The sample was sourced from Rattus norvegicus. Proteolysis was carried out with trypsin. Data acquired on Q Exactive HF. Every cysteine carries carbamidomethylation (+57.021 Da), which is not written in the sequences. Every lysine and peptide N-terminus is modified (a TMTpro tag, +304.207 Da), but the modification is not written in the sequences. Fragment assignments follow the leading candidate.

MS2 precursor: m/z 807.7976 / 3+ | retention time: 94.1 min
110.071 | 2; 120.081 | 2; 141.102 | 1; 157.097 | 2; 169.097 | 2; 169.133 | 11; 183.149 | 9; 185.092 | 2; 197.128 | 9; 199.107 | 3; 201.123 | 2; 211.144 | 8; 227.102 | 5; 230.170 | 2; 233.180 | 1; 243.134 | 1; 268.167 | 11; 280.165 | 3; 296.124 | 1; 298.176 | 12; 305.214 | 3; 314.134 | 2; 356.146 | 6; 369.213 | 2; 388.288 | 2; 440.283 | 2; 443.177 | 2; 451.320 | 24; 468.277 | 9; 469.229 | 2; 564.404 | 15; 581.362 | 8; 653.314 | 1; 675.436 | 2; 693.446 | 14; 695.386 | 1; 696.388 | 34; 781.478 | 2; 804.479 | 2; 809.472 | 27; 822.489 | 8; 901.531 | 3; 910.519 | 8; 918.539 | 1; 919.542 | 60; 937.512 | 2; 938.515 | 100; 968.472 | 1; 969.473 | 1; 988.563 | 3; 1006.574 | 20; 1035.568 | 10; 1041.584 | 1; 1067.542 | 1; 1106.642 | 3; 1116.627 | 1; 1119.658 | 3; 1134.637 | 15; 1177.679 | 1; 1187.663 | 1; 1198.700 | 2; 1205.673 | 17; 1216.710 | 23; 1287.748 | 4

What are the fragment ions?
451.320 → y1+ +K
564.404 → y2+ +L
693.446 → y3+ +E
822.489 → y4+ +E
919.542 → y5+ +P
1006.574 → y6+ +S
1119.658 → y7+ +L
1216.710 → y8+ +P
1287.748 → y9+ +A
468.277 → b1+ +Y
581.362 → b2+ +I
696.388 → b3+ +D
809.472 → b4+ +L
938.515 → b5+ +E
1035.568 → b6+ +P
1134.637 → b7+ +V
1205.673 → b8+ +A
675.436 → y3-H2O+
804.479 → y4-H2O+
901.531 → y5-H2O+
988.563 → y6-H2O+
1198.700 → y8-H2O+
1116.627 → b7-H2O+
1187.663 → b8-H2O+
440.283 → a1+
781.478 → a4+
910.519 → a5+
1106.642 → a7+
1177.679 → a8+
141.102 → int. AP-CO
157.097 → int. SP-CO
169.097 → int. AP
169.133 → int. PV-CO
183.149 → int. PL-CO
185.092 → int. SP
197.128 → int. PV
199.107 → int. EP-CO
201.123 → int. LS
211.144 → int. PL
227.102 → int. EP
243.134 → int. LE
268.167 → int. PVA
280.165 → int. PLS-H2O
296.124 → int. SPE-H2O
298.176 → int. PLS
314.134 → int. SPE
356.146 → int. PEE
369.213 → int. APLS
443.177 → int. SPEE
469.229 → int. PEEL
653.314 → int. PLSPEE
305.214 → intact tag

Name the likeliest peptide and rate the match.
YIDLEPVAPLSPEELK
Assignment confidence: 99%

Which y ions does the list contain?
y1, y2, y3, y4, y5, y6, y7, y8 and y9.

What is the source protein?
Pleckstrin homology domain containing A6 (Plekha6, A0A8I6AI30), residues 1053 to 1068.

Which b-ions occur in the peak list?
b1, b2, b3, b4, b5, b6, b7 and b8.

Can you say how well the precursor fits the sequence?
+0.4 ppm, based on a calculated m/z of 807.7973.